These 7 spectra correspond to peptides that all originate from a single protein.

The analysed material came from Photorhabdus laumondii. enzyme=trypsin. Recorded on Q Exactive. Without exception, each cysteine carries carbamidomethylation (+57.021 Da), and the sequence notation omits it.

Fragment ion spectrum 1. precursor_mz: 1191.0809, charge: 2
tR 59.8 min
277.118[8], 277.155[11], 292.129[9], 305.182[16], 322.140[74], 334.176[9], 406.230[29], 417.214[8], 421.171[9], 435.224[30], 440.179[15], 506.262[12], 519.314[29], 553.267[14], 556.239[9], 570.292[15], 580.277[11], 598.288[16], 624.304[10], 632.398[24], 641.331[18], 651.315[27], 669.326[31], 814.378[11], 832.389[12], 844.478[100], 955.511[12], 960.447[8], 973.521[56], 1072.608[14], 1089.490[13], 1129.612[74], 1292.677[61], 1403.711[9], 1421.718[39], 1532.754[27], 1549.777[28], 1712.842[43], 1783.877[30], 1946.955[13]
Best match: TGYLYAYQEYGVEPDILTSAK, probability 99%
Assigned peaks: {"277.155": "internal YL", "292.129": "internal YQ", "305.182": "y3", "322.140": "b3", "334.176": "internal GYL", "406.230": "y4", "417.214": "b4-H2O", "421.171": "internal YQE", "435.224": "b4", "519.314": "y5", "570.292": "a5", "580.277": "b5-H2O", "598.288": "b5", "632.398": "y6", "641.331": "a6", "651.315": "b6-H2O", "669.326": "b6", "814.378": "b7-H2O", "832.389": "b7", "844.478": "y8", "955.511": "y9-H2O", "960.447": "b8", "973.521": "y9", "1089.490": "b9", "1129.612": "y11", "1292.677": "y12", "1403.711": "y13-H2O", "1421.718": "y13", "1532.754": "y14-NH3", "1549.777": "y14", "1712.842": "y15", "1783.877": "y16", "1946.955": "y17"}

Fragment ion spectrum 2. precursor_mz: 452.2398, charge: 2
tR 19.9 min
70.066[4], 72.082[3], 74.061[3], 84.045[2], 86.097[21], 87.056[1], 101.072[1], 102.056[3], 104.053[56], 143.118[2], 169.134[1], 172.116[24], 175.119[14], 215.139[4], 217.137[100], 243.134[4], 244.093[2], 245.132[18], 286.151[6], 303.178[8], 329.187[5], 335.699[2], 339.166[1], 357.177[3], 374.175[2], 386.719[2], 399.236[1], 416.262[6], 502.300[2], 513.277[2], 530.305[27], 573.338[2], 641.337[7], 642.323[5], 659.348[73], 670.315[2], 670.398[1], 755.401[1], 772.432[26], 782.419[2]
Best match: MLENIQR, probability 99%
Assigned peaks: {"84.045": "imm(E-H2O)", "86.097": "imm(L/I)", "87.056": "imm(N)", "101.072": "imm(Q)", "102.056": "imm(E)", "104.053": "imm(M)", "175.119": "y1", "215.139": "internal LE-CO", "217.137": "a2", "243.134": "internal LE", "244.093": "internal EN", "245.132": "b2", "286.151": "y2-NH3", "303.178": "y2", "339.166": "internal LEN-H2O", "357.177": "internal LEN", "374.175": "b3", "386.719": "y6++", "399.236": "y3-NH3", "416.262": "y3", "513.277": "y4-NH3", "530.305": "y4", "641.337": "y5-H2O", "642.323": "y5-NH3", "659.348": "y5", "755.401": "y6-NH3", "772.432": "y6"}

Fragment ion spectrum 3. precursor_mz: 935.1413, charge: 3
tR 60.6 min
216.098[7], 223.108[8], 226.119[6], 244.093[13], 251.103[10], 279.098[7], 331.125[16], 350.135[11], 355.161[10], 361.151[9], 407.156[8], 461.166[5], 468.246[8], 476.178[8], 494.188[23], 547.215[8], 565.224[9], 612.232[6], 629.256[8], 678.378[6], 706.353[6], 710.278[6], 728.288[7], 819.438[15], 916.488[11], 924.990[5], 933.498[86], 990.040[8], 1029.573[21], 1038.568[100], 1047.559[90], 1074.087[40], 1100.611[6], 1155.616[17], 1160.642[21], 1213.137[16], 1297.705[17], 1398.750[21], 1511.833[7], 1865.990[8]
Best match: YSQDYAPLPQEITHLPYNNLSAIR, probability 99%
Assigned peaks: {"216.098": "internal SQ", "223.108": "a2", "226.119": "internal PQ", "244.093": "internal QD", "251.103": "b2", "279.098": "internal DY", "331.125": "internal SQD", "350.135": "internal DYA", "355.161": "internal PQE", "361.151": "b3-H2O", "407.156": "internal QDY", "468.246": "internal LPQE", "476.178": "b4-H2O", "494.188": "b4", "678.378": "internal PLPQEI", "706.353": "internal PQEITH", "710.278": "b6-H2O", "728.288": "b6", "924.990": "y16-NH3++", "933.498": "y16++", "990.040": "y17++", "1038.568": "y18++", "1047.559": "y9", "1074.087": "y19++", "1155.616": "y20++", "1160.642": "y10", "1213.137": "y21++", "1297.705": "y11", "1398.750": "y12", "1511.833": "y13", "1865.990": "y16"}

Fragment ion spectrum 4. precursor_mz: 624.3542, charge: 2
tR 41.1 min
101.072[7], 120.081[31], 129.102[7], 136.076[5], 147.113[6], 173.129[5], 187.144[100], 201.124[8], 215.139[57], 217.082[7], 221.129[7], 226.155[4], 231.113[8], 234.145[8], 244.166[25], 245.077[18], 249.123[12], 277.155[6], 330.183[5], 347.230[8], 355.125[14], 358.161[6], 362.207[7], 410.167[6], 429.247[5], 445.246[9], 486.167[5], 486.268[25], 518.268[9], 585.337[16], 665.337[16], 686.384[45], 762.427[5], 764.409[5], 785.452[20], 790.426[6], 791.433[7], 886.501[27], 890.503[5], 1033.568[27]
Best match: TLFTVTVGGQPK, probability 99%
Assigned peaks: {"101.072": "imm(Q)", "120.081": "imm(F)", "129.102": "y1-H2O", "147.113": "y1", "173.129": "internal TV-CO", "187.144": "a2", "201.124": "internal TV", "215.139": "b2", "221.129": "internal FT-CO", "226.155": "y2-H2O", "231.113": "internal FT-H2O", "244.166": "y2", "249.123": "internal FT", "362.207": "b3", "429.247": "y4", "445.246": "b4-H2O", "486.268": "y5", "585.337": "y6", "686.384": "y7", "785.452": "y8", "886.501": "y9", "1033.568": "y10"}

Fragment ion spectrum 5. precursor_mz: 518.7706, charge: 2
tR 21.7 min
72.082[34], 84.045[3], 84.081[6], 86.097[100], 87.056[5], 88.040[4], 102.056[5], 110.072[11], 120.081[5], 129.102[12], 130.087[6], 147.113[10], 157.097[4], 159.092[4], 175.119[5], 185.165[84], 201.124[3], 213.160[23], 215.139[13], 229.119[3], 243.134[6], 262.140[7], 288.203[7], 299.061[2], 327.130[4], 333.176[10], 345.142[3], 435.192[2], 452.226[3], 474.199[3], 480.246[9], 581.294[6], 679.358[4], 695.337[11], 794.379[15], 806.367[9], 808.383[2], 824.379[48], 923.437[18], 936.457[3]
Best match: LVENTFADK, probability 99%
Assigned peaks: {"72.082": "imm(V)", "84.045": "imm(E-H2O)", "84.081": "imm(K-NH3)", "86.097": "imm(L/I)", "87.056": "imm(N)", "88.040": "imm(D)", "102.056": "imm(E)", "120.081": "imm(F)", "129.102": "y1-H2O", "130.087": "y1-NH3", "147.113": "y1", "185.165": "a2", "201.124": "internal VE-CO", "213.160": "b2", "229.119": "internal VE", "262.140": "y2", "327.130": "internal ENT-H2O", "333.176": "y3", "345.142": "internal ENT", "435.192": "internal TFAD", "480.246": "y4", "581.294": "y5", "695.337": "y6", "806.367": "y7-H2O", "824.379": "y7"}

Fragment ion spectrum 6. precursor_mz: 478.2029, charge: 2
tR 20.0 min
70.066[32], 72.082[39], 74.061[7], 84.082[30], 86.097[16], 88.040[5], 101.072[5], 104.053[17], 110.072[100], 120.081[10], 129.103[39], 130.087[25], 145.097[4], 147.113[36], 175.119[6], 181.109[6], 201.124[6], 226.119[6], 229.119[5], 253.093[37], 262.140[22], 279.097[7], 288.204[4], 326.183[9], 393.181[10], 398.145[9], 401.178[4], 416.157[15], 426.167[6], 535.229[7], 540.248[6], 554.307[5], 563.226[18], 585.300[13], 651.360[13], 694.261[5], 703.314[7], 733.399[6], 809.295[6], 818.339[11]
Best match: HDYFMDK, probability 99%
Assigned peaks: {"84.082": "imm(K-NH3)", "88.040": "imm(D)", "104.053": "imm(M)", "110.072": "imm(H)", "120.081": "imm(F)", "129.103": "y1-H2O", "130.087": "y1-NH3", "147.113": "y1", "253.093": "b2", "262.140": "y2", "279.097": "internal DY", "393.181": "y3", "398.145": "b3-H2O", "416.157": "b3", "426.167": "internal DYF", "535.229": "a4", "540.248": "y4", "563.226": "b4", "694.261": "b5", "703.314": "y5", "809.295": "b6", "818.339": "y6"}

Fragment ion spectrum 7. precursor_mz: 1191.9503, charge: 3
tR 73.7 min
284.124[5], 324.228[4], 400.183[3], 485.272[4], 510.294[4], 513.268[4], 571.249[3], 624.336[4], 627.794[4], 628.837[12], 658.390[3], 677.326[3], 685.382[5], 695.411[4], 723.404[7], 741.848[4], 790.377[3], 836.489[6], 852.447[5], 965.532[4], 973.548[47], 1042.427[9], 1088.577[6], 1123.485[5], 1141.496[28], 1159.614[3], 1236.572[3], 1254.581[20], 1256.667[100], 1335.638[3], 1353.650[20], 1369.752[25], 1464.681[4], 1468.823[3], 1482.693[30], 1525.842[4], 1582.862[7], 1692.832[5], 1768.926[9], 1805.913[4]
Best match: EHISENTCAVIVEPIIGEGGVIPADPAFLQELR, probability 99%
Assigned peaks: {"284.124": "internal PAD", "324.228": "internal PII", "510.294": "internal PIIGE", "571.249": "b10++", "627.794": "b11++", "628.837": "y11++", "658.390": "y5", "677.326": "b12++", "685.382": "y12++", "741.848": "b13++", "790.377": "b14++", "973.548": "y8", "1042.427": "b9", "1088.577": "y9", "1123.485": "b10-H2O", "1141.496": "b10", "1159.614": "y10", "1236.572": "b11-H2O", "1254.581": "b11", "1256.667": "y11", "1335.638": "b12-H2O", "1353.650": "b12", "1369.752": "y12", "1464.681": "b13-H2O", "1468.823": "y13", "1482.693": "b13", "1525.842": "y14", "1582.862": "y15", "1692.832": "b15", "1768.926": "y17", "1805.913": "b16"}

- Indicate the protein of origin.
  Succinylornithine transaminase (astC, Q7N2G7).

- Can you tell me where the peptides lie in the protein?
  MLENIQR (1-7), LVENTFADK (90-98), TLFTVTVGGQPK (142-153), YSQDYAPLPQEITHLPYNNLSAIR (154-177), EHISENTCAVIVEPIIGEGGVIPADPAFLQELR (178-210), TGYLYAYQEYGVEPDILTSAK (232-252), HDYFMDK (312-318).

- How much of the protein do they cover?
  Out of 402 residues, 113; that is 28%.